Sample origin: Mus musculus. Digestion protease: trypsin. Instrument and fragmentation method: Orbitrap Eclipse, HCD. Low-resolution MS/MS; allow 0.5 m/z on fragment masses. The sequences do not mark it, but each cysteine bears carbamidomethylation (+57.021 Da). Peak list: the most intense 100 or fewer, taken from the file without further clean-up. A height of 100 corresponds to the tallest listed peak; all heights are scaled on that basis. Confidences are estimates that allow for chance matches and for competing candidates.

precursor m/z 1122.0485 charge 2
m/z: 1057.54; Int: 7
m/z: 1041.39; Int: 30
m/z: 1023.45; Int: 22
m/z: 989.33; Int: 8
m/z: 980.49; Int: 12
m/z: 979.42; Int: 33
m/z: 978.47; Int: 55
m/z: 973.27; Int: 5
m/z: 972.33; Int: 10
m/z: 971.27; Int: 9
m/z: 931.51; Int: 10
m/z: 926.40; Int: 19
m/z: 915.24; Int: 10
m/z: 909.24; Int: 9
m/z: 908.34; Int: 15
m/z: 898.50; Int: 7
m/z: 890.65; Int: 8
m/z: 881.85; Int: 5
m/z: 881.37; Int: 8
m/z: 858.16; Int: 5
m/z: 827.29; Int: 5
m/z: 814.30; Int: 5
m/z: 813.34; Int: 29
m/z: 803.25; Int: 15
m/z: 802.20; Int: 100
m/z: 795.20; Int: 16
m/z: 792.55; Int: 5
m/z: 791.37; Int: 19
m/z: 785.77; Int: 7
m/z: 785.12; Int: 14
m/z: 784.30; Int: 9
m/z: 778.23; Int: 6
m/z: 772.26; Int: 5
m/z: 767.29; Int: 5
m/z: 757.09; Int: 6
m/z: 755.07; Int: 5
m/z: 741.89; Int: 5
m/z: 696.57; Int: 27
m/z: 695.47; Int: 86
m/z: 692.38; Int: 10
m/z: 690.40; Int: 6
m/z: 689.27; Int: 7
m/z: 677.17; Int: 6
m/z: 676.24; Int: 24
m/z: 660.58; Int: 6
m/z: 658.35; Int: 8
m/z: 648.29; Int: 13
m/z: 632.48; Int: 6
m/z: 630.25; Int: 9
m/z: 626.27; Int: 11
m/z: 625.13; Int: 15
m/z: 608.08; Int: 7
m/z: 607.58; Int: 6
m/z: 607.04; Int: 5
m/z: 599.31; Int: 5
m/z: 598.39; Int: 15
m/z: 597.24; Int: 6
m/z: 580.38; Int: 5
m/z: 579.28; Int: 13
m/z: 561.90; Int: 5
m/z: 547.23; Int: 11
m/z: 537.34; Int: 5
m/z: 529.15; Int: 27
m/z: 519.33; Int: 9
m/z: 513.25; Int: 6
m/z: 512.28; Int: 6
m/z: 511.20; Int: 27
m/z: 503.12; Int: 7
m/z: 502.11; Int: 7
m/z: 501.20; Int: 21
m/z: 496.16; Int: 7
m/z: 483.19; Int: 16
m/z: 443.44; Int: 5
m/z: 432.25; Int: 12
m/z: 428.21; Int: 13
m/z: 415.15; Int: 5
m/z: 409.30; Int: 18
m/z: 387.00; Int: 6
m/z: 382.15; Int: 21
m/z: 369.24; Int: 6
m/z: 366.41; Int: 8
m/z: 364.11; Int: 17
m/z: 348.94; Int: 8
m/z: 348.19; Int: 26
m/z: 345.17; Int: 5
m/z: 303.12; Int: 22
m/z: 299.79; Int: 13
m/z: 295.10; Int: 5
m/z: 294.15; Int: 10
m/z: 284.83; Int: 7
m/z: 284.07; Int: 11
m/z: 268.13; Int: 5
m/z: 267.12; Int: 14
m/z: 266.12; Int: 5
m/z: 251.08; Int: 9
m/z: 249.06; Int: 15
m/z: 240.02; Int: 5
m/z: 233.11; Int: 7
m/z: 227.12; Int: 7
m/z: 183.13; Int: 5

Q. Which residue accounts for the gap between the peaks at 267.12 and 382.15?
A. Peak-to-peak difference 115.03; matches aspartate (D), residue mass 115.03.

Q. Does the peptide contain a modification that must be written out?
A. Nope.

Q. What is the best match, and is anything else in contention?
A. EHDFFHLDPTNVVLFEQR
Confidence: 99%

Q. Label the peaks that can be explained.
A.
249.06  b2-18
267.12  b2
303.12  y2
364.11  b3-18
382.15  b3
415.15  y3-17
432.25  y3
501.20  a4
511.20  b4-18
512.28  b4-18+i
529.15  b4
579.28  y4
580.38  y4+i
648.29  a5
676.24  b5
677.17  b5+i
692.38  y5
791.37  y6
792.55  y6+i
795.20  b6-18
813.34  b6
814.30  b6+i
908.34  b7-18
909.24  b7-18+i
926.40  b7
931.51  y15^2
1023.45  b8-18
1041.39  b8
1057.54  y17^2

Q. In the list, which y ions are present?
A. y2, y3, y4, y5, y6, y15 and y17.

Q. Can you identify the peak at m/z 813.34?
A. What appears at m/z 813.34 is b6, namely the first 6 residues (EHDFFH), charge 1+.

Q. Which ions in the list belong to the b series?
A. b2, b3, b4, b5, b6, b7 and b8.